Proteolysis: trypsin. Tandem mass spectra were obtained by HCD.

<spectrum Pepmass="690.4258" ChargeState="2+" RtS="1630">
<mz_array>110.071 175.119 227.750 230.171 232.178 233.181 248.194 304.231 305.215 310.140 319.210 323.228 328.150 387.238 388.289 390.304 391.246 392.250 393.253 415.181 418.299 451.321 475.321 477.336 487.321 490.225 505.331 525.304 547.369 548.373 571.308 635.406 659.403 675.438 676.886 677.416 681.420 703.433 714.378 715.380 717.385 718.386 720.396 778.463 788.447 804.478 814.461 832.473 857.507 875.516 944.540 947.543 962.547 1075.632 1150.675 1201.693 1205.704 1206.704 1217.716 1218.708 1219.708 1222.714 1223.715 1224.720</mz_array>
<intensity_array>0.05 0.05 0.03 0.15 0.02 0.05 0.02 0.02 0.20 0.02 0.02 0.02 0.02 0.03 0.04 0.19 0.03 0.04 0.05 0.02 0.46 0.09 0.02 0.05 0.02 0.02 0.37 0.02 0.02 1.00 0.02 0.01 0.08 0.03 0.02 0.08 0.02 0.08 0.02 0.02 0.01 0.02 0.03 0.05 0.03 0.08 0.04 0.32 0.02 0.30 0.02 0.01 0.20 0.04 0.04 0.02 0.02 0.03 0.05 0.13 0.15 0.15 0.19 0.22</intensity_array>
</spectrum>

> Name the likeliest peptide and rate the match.
  [TMTpro]-LSPTEPK[TMTpro] (99%)

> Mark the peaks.
451.321 → y1+
548.373 → y2+
677.416 → y3+
778.463 → y4+
875.516 → y5+
962.547 → y6+
418.299 → b1+
505.331 → b2+
703.433 → b4+
832.473 → b5+
659.403 → y3-H2O+
857.507 → y5-H2O+
944.540 → y6-H2O+
487.321 → b2-H2O+
814.461 → b5-H2O+
390.304 → a1+
477.336 → a2+
675.438 → a4+
804.478 → a5+
681.420 → p-H2O++
310.140 → int(PTE-H2O)
328.150 → int(PTE)
415.181 → int(SPTE)
305.215 → whole tag

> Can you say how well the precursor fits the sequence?
The mass error is +3.9 ppm, as the calculated m/z is 690.4231.

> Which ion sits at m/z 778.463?
For m/z 778.463, the assignment is y4+: the last 4 residues (TEPK), charge 1+.

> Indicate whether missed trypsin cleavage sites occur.
No missed sites.

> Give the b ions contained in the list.
b1, b2, b4 and b5.